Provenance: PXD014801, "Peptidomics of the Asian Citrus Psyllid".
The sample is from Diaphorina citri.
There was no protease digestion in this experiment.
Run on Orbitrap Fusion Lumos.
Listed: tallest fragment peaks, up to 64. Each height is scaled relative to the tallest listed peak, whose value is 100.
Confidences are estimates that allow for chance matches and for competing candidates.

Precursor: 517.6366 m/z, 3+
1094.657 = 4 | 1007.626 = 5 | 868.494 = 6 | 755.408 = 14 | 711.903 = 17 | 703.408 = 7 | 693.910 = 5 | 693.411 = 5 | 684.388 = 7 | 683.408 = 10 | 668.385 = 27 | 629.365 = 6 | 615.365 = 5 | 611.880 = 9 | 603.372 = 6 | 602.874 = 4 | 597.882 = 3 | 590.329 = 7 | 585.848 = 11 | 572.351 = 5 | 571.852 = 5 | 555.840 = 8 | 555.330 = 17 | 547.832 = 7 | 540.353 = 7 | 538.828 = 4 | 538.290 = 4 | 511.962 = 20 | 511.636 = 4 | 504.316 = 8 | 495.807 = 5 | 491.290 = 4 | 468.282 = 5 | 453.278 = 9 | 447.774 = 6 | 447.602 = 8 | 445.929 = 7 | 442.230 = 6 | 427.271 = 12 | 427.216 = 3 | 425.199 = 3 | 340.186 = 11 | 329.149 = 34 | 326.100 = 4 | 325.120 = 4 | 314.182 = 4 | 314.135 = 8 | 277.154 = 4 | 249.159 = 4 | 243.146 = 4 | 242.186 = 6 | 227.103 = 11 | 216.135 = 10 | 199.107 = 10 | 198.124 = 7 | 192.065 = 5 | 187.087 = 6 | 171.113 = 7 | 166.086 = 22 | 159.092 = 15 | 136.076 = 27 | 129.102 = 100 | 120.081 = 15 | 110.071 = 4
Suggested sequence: KSPELKIANKIYF, probability 95%
Mods: none | Molecular formula: C74H119N17O19 | Calculated mass: 1549.8868 Da | Matched intensity: 52% | Source protein: Serine protease inhibitor 3/4 isoform X1 (LOC103518206, A0A3Q0JCE8) | Location: 64-76 | Precursor neutral mass: 1549.888 Da
Peaks accounted for: 166.086 (y1) | 329.149 (y2) | 755.408 (y6) | 868.494 (y7) | 668.385 (y11(2+)) | 445.929 (y11(3+)) | 711.903 (y12(2+)) | 216.135 (b2) | 442.230 (b4) | 683.408 (b6) | 491.290 (b9(2+)) | 611.880 (b11(2+)) | 693.411 (b12(2+)) | 277.154 (y4-NH3(2+)) | 198.124 (b2-H2O) | 199.107 (b2-NH3) | 425.199 (b4-NH3) | 538.290 (b5-NH3) | 602.874 (b11-H2O(2+)) | 603.372 (b11-NH3(2+)) | 511.636 (p-H2O(3+)) | 511.962 (p-NH3(3+)) | 227.103 (int. PE) | 242.186 (int. LK) | 243.146 (int. NK) | 314.135 (int. SPE) | 314.182 (int. ANK) | 340.186 (int. PEL) | 427.216 (int. SPEL) | 468.282 (int. PELK) | 120.081 (immonium F) | 136.076 (immonium Y) | 693.910 (b12(2+) iso1)